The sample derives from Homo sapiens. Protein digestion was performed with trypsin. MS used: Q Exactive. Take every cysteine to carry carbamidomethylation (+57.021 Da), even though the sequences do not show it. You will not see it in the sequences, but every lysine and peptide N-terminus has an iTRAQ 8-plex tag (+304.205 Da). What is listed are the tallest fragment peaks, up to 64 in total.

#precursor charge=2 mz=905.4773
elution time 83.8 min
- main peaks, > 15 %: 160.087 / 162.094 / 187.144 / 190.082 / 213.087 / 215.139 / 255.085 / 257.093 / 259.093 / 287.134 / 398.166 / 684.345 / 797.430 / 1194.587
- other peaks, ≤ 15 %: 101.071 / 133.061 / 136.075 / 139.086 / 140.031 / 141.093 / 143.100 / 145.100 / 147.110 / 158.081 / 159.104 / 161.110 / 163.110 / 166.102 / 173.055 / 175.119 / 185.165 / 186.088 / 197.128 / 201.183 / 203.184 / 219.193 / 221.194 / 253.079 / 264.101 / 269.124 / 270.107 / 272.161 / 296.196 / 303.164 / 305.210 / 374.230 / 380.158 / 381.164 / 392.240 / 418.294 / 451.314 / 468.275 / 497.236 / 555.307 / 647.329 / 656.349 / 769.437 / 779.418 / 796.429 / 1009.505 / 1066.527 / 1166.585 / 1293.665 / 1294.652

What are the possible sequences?
SYELPDGQVITIGN (near certain)

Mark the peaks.
101.071  immonium Q
133.061  y1
136.075  immonium Y
173.055  y2-17
190.082  y2
270.107  int(PDG)
272.161  int(TIG)
303.164  y3
305.210  intact tag
392.240  b1
398.166  int(PDGQ)
555.307  b2
656.349  a3
684.345  b3
769.437  a4
779.418  b4-18
797.430  b4
1009.505  b6
1066.527  b7
1166.585  a8
1194.587  b8
1293.665  b9

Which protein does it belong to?
Actin, cytoplasmic 2 (ACTG1, P63261), residues 239 to 252; the same sequence is also encoded elsewhere (other genes: 10).

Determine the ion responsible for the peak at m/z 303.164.
m/z 303.164 corresponds to y3, i.e. the last 3 residues (IGN), charge 1+.

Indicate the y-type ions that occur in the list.
y1, y2 and y3.

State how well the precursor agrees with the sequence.
m/z (calc) = 905.4804; error = -3.5 ppm.